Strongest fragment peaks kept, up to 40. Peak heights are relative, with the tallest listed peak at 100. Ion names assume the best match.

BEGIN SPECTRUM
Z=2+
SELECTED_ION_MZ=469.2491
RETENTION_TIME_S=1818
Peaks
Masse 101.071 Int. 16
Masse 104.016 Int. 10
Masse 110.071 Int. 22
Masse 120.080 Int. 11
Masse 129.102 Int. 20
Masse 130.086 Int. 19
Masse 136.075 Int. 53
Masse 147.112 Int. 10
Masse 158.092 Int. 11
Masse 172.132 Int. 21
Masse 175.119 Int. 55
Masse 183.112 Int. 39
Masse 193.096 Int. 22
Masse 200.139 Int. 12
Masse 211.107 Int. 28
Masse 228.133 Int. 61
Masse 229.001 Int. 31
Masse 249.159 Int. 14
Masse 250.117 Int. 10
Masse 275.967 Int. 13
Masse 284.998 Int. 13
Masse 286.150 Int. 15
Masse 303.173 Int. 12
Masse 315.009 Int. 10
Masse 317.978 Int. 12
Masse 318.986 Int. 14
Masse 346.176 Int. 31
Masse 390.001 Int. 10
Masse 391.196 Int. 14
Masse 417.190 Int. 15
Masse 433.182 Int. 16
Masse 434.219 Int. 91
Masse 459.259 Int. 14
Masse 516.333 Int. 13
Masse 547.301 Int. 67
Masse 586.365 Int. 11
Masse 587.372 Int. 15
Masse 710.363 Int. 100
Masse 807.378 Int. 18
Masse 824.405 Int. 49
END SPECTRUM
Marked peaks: 175.12 is y1+; 303.17 is y2+; 434.22 is y3+; 547.30 is y4+; 710.36 is y5+; 824.41 is y6+; 228.13 is b2+; 391.20 is b3+; 158.09 is y1-NH3+; 286.15 is y2-NH3+; 417.19 is y3-NH3+; 807.38 is y6-NH3+; 211.11 is b2-NH3+; 200.14 is a2+; 101.07 is immonium Q; 136.08 is immonium Y
Peptide: LNYIMQR
How sure: confident
Theoretical neutral mass: 936.4851 Da
Precursor error: -1.6 ppm
Bonds covered: 6 of 6
Order not shown by the fragments: none

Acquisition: Proteins were digested with trypsin. The measurements were made on Q Exactive HF.